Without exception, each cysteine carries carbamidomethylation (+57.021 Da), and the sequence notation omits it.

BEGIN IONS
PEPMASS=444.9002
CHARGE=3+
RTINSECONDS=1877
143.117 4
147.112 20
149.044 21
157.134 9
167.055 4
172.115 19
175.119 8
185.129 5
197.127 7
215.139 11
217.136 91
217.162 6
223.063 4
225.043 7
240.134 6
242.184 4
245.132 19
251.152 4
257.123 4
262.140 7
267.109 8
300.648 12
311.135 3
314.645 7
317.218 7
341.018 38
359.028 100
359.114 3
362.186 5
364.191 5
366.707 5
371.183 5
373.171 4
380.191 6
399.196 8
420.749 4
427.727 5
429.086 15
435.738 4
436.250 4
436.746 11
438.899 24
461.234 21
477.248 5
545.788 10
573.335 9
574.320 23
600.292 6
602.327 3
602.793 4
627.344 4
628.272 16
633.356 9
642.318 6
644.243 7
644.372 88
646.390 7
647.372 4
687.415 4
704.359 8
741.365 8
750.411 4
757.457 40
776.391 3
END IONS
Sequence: ELHEHLLAQDK [99%]
Modifications: none
Monoisotopic mass: 1331.6834 Da
Intensity explained: 20%
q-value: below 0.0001
Protein: Carnitine O-palmitoyltransferase 2, mitochondrial (Cpt2, G3GTN3)
Precursor neutral mass: 1331.679 Da
Matched peaks: 147.112 (y1 +K), 262.140 (y2 +D), 461.234 (y4 +AQ), 574.320 (y5 +L), 477.248 (y8 2+ +EHL), 545.788 (y9 2+ +H), 364.191 (y9 3+), 602.327 (y10 2+ +L), 380.191 (b3 +ELH), 373.171 (y3-NH3), 362.186 (b3-H2O), 314.645 (b5-H2O 2+), 741.365 (b6-H2O), 371.183 (b6-H2O 2+), 427.727 (b7-H2O 2+), 215.139 (a2), 438.899 (parent-H2O 3+)

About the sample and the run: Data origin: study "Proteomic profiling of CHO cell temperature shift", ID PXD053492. The sample under study is from Cricetulus griseus. Sample details: strain: CHO-K1 (monoclonal antibody producing); material: cells; medium: SFM-II; treatment: temperature shift to 31 °C. Digestion: trypsin. The instrument in this experiment was Orbitrap Eclipse; ions were fragmented by HCD.